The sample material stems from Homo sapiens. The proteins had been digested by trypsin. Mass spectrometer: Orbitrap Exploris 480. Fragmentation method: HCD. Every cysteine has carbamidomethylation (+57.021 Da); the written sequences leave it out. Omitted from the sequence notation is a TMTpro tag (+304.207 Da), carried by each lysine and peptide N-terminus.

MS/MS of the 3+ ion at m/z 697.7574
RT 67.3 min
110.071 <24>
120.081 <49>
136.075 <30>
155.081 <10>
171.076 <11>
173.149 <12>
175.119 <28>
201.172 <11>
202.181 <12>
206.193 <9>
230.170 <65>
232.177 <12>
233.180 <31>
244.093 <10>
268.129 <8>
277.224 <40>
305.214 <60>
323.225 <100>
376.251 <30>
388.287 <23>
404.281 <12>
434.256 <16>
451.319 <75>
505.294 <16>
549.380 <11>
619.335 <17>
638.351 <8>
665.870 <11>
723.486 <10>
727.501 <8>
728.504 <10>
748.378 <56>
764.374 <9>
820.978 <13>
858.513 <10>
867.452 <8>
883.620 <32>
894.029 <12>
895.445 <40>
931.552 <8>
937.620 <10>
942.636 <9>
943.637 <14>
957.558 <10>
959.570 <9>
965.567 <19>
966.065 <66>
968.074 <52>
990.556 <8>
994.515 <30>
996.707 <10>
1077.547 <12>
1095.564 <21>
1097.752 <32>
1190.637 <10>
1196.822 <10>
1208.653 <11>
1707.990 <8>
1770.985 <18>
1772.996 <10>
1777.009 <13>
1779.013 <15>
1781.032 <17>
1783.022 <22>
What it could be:
1. AENEFVTLKK (confidence 50%)
2. AENEFVTIKK (confidence 50%)
Observed mass: 2090.250 Da
Fragment matches under the best match: [(120.081, "imm. F"), (305.214, "cleaved tag"), (376.251, "b1+"), (451.319, "y1+"), (505.294, "b2+"), (549.380, "y4++"), (619.335, "b3+"), (748.378, "b4+"), (820.978, "b9++"), (858.513, "y9++"), (867.452, "a5+"), (883.620, "y2+"), (895.445, "b5+"), (994.515, "b6+"), (996.707, "y3+"), (1077.547, "b7-H2O+"), (1095.564, "b7+"), (1097.752, "y4+"), (1190.637, "b8-H2O+"), (1196.822, "y5+"), (1208.653, "b8+")]